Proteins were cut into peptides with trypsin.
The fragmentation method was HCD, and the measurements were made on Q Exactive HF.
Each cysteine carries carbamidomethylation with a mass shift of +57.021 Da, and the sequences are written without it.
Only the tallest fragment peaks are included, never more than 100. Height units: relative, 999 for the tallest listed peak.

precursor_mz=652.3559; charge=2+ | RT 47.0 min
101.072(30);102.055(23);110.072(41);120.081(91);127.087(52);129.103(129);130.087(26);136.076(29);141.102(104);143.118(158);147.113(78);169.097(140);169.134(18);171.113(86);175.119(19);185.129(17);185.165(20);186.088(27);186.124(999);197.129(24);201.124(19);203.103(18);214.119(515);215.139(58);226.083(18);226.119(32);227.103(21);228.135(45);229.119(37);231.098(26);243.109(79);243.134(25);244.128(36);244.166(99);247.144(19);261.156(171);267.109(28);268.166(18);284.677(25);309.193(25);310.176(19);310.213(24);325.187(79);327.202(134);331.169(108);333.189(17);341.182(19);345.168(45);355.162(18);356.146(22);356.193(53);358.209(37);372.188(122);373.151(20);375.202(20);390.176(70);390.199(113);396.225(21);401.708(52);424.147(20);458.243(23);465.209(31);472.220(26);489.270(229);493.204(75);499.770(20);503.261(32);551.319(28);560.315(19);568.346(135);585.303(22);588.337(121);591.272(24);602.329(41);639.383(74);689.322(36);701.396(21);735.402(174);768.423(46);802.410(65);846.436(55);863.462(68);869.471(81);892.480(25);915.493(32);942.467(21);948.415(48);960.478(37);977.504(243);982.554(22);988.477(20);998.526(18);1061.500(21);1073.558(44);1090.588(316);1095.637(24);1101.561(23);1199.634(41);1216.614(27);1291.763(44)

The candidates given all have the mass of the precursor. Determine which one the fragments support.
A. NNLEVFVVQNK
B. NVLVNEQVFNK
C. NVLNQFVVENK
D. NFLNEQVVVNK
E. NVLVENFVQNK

C

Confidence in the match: 99%
Assignments: 147.113 y1, 261.156 y2, 390.199 y3, 489.270 y4, 588.337 y5, 735.402 y6, 863.462 y7, 977.504 y8, 1090.588 y9, 214.119 b2, 327.202 b3, 129.103 y1-H2O, 130.087 y1-NH3, 244.128 y2-NH3, 372.188 y3-H2O, 846.436 y7-NH3, 960.478 y8-NH3, 1073.558 y9-NH3, 309.193 b3-H2O, 310.176 b3-NH3, 186.124 a2, 201.124 int(VE-CO), 228.135 int(LN), 229.119 int(VE), 243.109 int(NQ), 247.144 int(FV), 356.193 int(LNQ), 375.202 int(QFV), 390.176 int(NQF), 503.261 int(LNQF), 101.072 immonium Q, 102.055 immonium E, 120.081 immonium F
Probably mixed in: VAPEEHPVLLTEAPLNPK (3+, m/z 652.03): 171.113 b2, 244.166 y2, 268.166 b3, 358.209 y3, 568.346 y5, 639.383 y6, 768.423 y7, 869.471 y8, 982.554 y9, 1095.637 y10, 1291.763 y12